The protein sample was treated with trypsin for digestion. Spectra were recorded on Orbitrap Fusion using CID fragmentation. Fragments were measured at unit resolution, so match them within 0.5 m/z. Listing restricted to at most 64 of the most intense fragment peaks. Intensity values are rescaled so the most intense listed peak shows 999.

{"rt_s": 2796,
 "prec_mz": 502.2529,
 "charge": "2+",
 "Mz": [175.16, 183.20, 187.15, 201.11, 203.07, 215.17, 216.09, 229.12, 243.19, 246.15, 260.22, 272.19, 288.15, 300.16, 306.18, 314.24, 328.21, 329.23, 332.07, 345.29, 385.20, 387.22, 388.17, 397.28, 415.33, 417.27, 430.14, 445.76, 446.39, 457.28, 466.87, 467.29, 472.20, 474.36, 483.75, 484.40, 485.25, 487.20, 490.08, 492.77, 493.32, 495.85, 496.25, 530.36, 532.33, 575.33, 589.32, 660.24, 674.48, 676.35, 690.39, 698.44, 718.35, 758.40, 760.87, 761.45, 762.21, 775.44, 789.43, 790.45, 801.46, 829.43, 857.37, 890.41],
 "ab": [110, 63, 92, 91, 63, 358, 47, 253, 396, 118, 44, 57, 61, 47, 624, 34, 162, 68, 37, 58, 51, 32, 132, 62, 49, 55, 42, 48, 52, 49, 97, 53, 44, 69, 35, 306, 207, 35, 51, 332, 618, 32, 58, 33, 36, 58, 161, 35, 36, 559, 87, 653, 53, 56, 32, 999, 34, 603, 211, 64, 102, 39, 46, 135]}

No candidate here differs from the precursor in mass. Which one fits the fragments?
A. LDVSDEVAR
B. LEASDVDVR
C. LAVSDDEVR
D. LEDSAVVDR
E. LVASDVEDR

A fits best. Ion types: b and y; matched: 16 for A, 9 for B, 4 for C, 6 for D and 4 for E.

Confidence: 99%
Peak labels: y1 = 175.16, y2 = 246.15, y3 = 345.29, y4 = 474.36, y5 = 589.32, y6 = 676.35, y7 = 775.44, y7^2+ = 388.17, y8 = 890.41, y8^2+ = 445.76, b2 = 229.12, b3 = 328.21, b4 = 415.33, b5 = 530.36, b8 = 829.43, y4-17 = 457.28, b4-18 = 397.28, a2 = 201.11, a3 = 300.16, a4 = 387.22, a8 = 801.46, p-18^2+ = 493.32